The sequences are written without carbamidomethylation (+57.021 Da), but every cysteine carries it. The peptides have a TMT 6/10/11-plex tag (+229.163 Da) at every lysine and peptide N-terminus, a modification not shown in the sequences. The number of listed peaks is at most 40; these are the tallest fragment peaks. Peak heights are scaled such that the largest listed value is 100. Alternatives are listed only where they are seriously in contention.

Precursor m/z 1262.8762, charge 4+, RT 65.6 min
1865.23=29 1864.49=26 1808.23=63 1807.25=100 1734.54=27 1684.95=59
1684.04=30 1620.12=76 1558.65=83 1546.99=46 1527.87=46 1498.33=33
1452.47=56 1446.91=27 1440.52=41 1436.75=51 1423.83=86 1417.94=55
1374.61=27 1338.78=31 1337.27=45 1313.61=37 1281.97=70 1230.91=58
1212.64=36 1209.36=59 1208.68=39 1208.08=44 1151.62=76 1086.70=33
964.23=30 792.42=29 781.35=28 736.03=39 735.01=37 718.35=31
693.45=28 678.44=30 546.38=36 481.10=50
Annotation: 546.38 [y3 +GIK] | 693.45 [y4 +F] | 1151.62 [y8] | 1208.68 [y9 +G] | 718.35 [y11^2 +NL] | 1374.61 [y22^2] | 678.44 [b9^2] | 735.01 [b10^2 +L] | 1086.70 [b16^2] | 1208.08 [b18^2 +EN] | 1281.97 [b19^2 +M[+15.9949]] | 1440.52 [b22^2 +SDD] | 1684.04 [b26^2] | 1807.25 [b28^2 +FV]
Hits: {"TASIKPEVALLDTQDMENM[+15.9949]SDDDGWEFVNLGDQQSFGIK with an M+1 precursor": "55%", "TASIKPEVALLDTQDMEN[+0.9840]M[+15.9949]SDDDGWEFVNLGDQQSFGIK": "25%"}
Neutral mass: 5047.476 Da (M+1 peak)

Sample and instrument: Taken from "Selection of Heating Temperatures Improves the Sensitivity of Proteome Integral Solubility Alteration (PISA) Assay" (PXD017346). The sample was prepared from Homo sapiens. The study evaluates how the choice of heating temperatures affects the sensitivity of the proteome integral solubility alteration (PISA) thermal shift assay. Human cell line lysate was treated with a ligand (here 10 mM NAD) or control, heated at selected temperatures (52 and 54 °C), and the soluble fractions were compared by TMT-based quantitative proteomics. Digest: trypsin. Fragment spectra were generated by CID and measured on Orbitrap Fusion. Fragment m/z values are accurate only to about 0.5.